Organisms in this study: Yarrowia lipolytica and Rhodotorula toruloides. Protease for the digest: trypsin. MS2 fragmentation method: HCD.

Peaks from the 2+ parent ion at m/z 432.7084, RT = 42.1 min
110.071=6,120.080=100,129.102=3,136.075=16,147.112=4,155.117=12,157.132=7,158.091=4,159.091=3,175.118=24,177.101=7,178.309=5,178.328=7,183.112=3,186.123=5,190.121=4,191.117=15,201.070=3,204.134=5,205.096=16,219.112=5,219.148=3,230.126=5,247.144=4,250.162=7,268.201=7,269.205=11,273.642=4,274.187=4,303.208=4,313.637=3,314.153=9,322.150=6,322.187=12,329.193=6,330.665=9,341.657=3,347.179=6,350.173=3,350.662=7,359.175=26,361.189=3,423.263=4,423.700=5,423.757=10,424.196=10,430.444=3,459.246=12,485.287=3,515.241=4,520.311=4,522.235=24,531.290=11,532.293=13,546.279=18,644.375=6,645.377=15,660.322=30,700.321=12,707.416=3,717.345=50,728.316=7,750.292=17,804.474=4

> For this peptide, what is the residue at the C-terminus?
It is arginine (R).

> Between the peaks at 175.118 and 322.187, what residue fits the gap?
The difference is 147.069, which corresponds to phenylalanine (F), residue mass 147.068.

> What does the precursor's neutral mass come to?
M = (m/z − 1.00728) × 2 = 863.402 Da.

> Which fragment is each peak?
- y1 +R, 175.12
- y2 +F, 322.19
- y3 +H, 459.25
- y4 +S, 546.28
- y4(2+), 273.64
- y5 +N, 660.32
- y5(2+), 330.67
- y6 +G, 717.35
- y6(2+), 359.18
- b2 +FG, 205.10
- y1-NH3, 158.09
- y5-NH3(2+), 322.15
- y6-NH3, 700.32
- y6-H2O(2+), 350.17
- y6-NH3(2+), 350.66
- a2, 177.10
- parent-H2O(2+), 423.70
- parent-NH3(2+), 424.20
- imm(H), 110.07
- imm(F), 120.08

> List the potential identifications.
FGNSHFR, probability 99%

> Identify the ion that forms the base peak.
What appears at m/z 120.080 is imm(F), namely the immonium ion of phenylalanine.

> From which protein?
Uracil-DNA glycosylase (UNG1, A0A061B9F8, Rhodotorula toruloides), residues 312 to 318.

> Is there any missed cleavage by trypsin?
None were missed.

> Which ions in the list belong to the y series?
y1, y2, y3, y4, y5 and y6.